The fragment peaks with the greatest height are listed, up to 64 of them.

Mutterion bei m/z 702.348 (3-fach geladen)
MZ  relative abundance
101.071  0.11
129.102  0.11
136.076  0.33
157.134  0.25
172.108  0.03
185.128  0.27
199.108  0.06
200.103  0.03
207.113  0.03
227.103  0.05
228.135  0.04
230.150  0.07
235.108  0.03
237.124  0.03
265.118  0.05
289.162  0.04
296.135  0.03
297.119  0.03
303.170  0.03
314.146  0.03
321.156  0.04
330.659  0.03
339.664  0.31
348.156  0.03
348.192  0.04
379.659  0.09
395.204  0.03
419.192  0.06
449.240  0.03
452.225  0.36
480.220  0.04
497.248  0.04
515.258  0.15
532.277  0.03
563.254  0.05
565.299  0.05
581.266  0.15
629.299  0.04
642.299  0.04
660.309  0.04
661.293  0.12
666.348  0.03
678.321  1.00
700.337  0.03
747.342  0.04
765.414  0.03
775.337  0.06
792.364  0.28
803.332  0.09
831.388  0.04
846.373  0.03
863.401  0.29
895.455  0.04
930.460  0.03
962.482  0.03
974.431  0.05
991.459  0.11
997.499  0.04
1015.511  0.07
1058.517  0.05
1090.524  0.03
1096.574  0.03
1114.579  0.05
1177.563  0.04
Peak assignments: 101.071 = Q immonium, 136.076 = Y immonium, 157.134 = a2, 172.108 = internal QA-CO, 185.128 = b2, 199.108 = internal PE-CO, 200.103 = internal QA, 207.113 = internal AY-CO, 227.103 = internal PE, 228.135 = internal VQ, 230.150 = internal TK, 235.108 = internal AY, 237.124 = internal YT-CO, 265.118 = internal YT, 314.146 = internal QAN, 321.156 = y2-NH3, 330.659 = y6-H2O++, 339.664 = y6++, 348.192 = b3, 395.204 = y3, 449.240 = b4, 452.225 = y4, 497.248 = internal PEGGR, 532.277 = b5-H2O, 563.254 = y5-H2O, 581.266 = y5, 660.309 = y6-H2O, 661.293 = y6-NH3, 678.321 = y6, 765.414 = b7, 775.337 = y7-NH3, 792.364 = y7, 846.373 = y8-NH3, 863.401 = y8, 962.482 = b18++, 974.431 = y9-NH3, 991.459 = y9, 997.499 = b9-H2O, 1015.511 = b9, 1090.524 = y10, 1096.574 = b10-H2O, 1114.579 = b10, 1177.563 = y11
Assignment: IAYTTKSYSVQANPEGGRY
Estimated confidence: 99%
Other candidates: none in contention
PTMs: none
Molecular formula: C93H141N25O31
Intensity explained: 82%
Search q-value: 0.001
Organism: Phaeodactylum tricornutum
Precursor neutral mass: 2104.022 Da

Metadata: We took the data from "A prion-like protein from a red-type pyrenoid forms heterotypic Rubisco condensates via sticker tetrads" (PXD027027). The specimen is from Phaeodactylum tricornutum CCAP 1055/1. Sample conditions: strain: CCAP 1055/1; material: cells, soluble lysate fraction; extract: anti-Rubisco co-immunoprecipitation. Cleavage enzyme: trypsin. MS/MS on Q Exactive, fragmentation by HCD.